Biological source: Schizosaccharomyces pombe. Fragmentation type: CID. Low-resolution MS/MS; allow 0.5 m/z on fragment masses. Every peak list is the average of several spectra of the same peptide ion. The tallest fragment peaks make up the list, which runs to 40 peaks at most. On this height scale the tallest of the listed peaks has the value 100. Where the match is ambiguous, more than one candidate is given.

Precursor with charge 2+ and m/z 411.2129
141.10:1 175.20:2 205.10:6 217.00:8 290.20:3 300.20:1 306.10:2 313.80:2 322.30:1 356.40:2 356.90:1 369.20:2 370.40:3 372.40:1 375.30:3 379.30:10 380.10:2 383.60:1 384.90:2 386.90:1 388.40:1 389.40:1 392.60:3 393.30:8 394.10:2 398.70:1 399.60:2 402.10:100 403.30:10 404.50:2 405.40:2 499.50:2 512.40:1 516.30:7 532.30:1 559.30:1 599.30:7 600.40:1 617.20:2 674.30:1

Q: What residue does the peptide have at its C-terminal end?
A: Arginine (R)

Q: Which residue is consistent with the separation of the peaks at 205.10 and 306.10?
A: The step is 101.00; threonine (T) has residue mass 101.05 and matches it.

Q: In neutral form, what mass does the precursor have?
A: It is 820.411 Da, since (m/z − 1.00728) × 2 gives that value.

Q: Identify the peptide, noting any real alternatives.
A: M[+15.9949]GTLLDR, 0.99

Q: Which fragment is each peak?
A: 402.10 precursor-H2O++ | 403.30 y3 | 599.30 y5-H2O | 516.30 y4 | 205.10 b2 | 290.20 y2 | 306.10 b3

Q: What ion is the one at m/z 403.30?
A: Assignment for m/z 403.30: y3, i.e. the last 3 residues (LDR), charge 1+.

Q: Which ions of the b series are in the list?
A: b2 and b3.

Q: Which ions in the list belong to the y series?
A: y2, y3 and y4.